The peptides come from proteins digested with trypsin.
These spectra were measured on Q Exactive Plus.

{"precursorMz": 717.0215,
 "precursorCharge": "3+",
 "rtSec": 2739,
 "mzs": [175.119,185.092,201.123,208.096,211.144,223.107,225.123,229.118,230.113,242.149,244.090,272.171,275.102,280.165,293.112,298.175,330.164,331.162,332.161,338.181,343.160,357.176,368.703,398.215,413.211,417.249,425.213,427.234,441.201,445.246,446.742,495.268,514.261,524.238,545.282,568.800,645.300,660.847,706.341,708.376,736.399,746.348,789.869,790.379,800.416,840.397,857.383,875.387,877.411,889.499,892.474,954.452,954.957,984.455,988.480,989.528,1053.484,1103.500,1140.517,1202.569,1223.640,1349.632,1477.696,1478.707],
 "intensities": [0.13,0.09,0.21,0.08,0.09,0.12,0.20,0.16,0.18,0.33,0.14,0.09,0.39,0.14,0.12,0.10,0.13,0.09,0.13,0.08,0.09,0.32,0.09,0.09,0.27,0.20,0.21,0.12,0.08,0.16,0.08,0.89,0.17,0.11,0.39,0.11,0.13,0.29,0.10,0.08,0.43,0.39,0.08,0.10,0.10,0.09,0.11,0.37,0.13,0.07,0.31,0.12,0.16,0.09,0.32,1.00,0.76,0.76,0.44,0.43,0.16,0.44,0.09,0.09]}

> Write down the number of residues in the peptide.
The peptide has 18 residues.

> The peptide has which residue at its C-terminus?
The residue is lysine (K).

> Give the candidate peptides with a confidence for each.
IQDLTTQFVDLETMTHEK, 0.99

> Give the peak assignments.
y9 = 1103.50, y11 = 1349.63, y10 = 1202.57, y6 = 746.35, y7 = 875.39, b2 = 242.15, b3 = 357.18, y8 = 988.48, y3 = 413.21, b2-NH3 = 225.12, y4 = 514.26, y16²⁺ M+1 = 954.96, int DLT = 330.16, y5 = 645.30, y16²⁺ = 954.45, y7-H2O = 857.38, b7 = 800.42, y12 M+1 = 1478.71, y14²⁺ = 840.40, y12 = 1477.70, int TTQ = 331.16, y13²⁺ = 789.87

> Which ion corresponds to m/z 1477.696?
m/z 1477.696: y12, the last 12 residues (QFVDLETMTHEK), charge 1+.

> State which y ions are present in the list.
y3, y4, y5, y6, y7, y8, y9, y10, y11, y12, y13, y14 and y16.

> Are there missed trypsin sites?
Missed cleavages: none.